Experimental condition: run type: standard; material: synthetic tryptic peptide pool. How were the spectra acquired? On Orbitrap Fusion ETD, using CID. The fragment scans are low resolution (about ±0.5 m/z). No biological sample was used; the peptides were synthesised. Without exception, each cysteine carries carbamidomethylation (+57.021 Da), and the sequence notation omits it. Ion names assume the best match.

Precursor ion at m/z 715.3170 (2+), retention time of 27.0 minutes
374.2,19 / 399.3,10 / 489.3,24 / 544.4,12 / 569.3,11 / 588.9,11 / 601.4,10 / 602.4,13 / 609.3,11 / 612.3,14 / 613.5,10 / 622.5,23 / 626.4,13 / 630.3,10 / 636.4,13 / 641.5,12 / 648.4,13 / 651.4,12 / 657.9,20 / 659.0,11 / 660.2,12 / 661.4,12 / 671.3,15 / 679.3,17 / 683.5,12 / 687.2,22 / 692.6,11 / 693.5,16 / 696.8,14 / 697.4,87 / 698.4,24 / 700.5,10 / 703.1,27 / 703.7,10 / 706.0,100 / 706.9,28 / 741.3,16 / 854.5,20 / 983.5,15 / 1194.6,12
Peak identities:
y5 612.3
y6 741.3
y7 854.5
y8 983.5
y10++ 622.5
y11++ 657.9
b6-H2O 671.3
precursor-H2O++ 706.0
Candidate: DAMEELEEAHQK
Probability: 99%
Mods: none
Elemental formula: C58H92N16O24S
Calculated monoisotopic mass: 1428.6191 Da
Precursor mass error: +0.2 ppm
Cleavages seen: 6 of 11
Peptide ends: one end was not made by the enzyme